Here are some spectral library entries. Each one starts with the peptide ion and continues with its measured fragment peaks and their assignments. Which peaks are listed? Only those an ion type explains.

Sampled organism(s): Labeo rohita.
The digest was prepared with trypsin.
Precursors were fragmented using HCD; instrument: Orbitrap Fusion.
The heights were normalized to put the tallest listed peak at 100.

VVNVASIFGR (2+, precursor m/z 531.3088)
120.080   33 <imm F>;
143.117   4 <int. VA-CO>;
158.091   8 <y1-NH3>;
171.112   7 <int. VA>;
171.148   72 <a2>;
175.117   19 <y1>;
186.122   28 <int. VN-CO>;
199.143   34 <b2>;
201.122   9 <int. SI>;
214.117   25 <int. VN>;
313.184   41 <b3>;
379.205   10 <y3>;
492.287   7 <y4>;
579.322   38 <y5>;
650.358   91 <y6>;
749.424   31 <y7>;
863.466   100 <y8>;
962.531   6 <y9>;
963.533   7 <y9 isotope>
Reliability: 99%

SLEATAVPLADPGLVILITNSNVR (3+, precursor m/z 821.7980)
102.055   12 <imm E>;
173.127   23 <a2>;
175.117   19 <y1>;
183.148   28 <int. PL-CO>;
201.122   34 <b2>;
211.142   21 <int. PL>;
227.175   13 <int. IL>;
268.163   15 <int. AVP>;
282.180   21 <int. PLA>;
330.164   21 <b3>;
367.230   20 <int. PGLV>;
397.205   74 <int. PLAD>;
401.199   18 <b4>;
555.274   49 <b6-H2O>;
573.282   34 <b6>;
589.301   27 <y5>;
654.337   30 <b7-H2O>;
672.354   31 <b7>;
690.346   90 <y6>;
803.429   100 <y7>;
916.511   74 <y8>;
1029.595   69 <y9>;
1128.652   23 <y10>;
1395.823   58 <y13>
Reliability: 99%

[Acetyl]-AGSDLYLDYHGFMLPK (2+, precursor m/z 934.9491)
114.054   7 <b1>;
129.101   11 <y1-H2O>;
136.074   5 <imm Y>;
147.111   11 <y1>;
171.075   15 <b2>;
226.153   16 <y2-H2O>;
230.112   5 <a3>;
240.096   7 <b3-H2O>;
242.075   23 <int. GSD-H2O>;
244.164   100 <y2>;
258.107   9 <b3>;
260.086   32 <int. GSD>;
355.123   29 <b4-H2O>;
357.247   8 <y3>;
373.133   70 <b4>;
392.178   6 <int. DLY>;
458.221   17 <a5>;
473.189   6 <int. HGFM>;
486.216   49 <b5>;
649.280   15 <b6>;
692.368   17 <y6>;
748.878   5 <y12++>;
829.428   11 <y7>;
992.490   17 <y8>;
1107.516   30 <y9>;
1220.603   27 <y10>;
1234.533   5 <b11>;
1381.590   7 <b12>;
1382.597   8 <b12 isotope>;
1383.654   25 <y11>;
1512.635   11 <b13>;
1513.638   16 <b13 isotope>;
1625.714   9 <b14>;
1626.713   13 <b14 isotope>
Reliability: 99%

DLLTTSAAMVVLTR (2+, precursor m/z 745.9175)
175.118   25 <y1>;
187.143   22 <int. LT-CO>;
201.122   66 <a2>;
215.138   22 <int. LT>;
229.117   75 <b2>;
276.167   17 <y2>;
342.201   22 <b3>;
389.249   20 <y3>;
425.237   21 <b4-H2O>;
443.243   24 <b4>;
488.311   21 <y4>;
515.784   15 <y10-H2O++>;
587.382   18 <y5>;
718.418   32 <y6>;
789.458   39 <y7>;
860.492   38 <y8>;
947.525   69 <y9>;
1048.567   71 <y10>;
1149.612   100 <y11>
Reliability: 99%